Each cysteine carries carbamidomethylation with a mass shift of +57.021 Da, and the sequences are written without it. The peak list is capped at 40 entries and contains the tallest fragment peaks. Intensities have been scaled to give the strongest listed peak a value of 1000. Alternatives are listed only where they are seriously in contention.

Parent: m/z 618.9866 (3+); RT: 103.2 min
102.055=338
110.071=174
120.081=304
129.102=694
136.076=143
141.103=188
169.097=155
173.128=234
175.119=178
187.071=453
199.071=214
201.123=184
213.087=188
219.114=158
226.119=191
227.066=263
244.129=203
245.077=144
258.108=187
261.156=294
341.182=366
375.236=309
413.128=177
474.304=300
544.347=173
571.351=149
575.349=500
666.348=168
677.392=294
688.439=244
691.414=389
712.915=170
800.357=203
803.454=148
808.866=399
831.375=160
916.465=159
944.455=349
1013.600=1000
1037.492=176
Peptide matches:
  EDGEAPDKPLDITVISR (prob. 0.99)
PTMs: none | Mass error: +0.5 ppm | Share of listed intensity explained: 46% | Bonds covered: 11 of 16
Peaks accounted for: 102.06: a1; 175.12: y1; 227.07: b2-H2O; 245.08: b2; 258.11: int(GEA); 341.18: int(PDK); 375.24: y3; 413.13: b4-H2O; 474.30: y4; 571.35: y10++; 575.35: y5; 666.35: int(PDKPLD); 677.39: y12++; 688.44: y6; 712.92: y13++; 803.45: y7; 1013.60: y9

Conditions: The proteins were cleaved with trypsin. MS instrument: Q Exactive.